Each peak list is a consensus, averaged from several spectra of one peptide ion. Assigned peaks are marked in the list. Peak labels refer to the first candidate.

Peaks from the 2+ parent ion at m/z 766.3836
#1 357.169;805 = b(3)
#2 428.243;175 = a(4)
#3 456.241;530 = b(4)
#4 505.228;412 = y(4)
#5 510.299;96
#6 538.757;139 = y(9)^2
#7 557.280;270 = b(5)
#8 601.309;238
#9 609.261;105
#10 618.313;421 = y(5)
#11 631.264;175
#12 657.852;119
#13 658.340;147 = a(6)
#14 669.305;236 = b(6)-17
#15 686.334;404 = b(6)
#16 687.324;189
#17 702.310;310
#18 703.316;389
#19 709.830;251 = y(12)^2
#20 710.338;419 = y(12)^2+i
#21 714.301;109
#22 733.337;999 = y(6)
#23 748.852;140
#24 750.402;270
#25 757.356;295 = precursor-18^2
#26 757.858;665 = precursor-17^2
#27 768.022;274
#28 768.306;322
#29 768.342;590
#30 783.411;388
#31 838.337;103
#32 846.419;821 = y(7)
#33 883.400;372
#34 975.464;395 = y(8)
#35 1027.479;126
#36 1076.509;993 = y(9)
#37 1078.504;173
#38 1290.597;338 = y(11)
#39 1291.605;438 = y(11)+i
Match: LQDVTELDLSENR
Confidence: 99%
Modifications: none; Share of listed intensity explained: 67%; Stretches of unproven order: S10-R13

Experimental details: Material from Zea mays was analysed. The data were collected using CID fragmentation.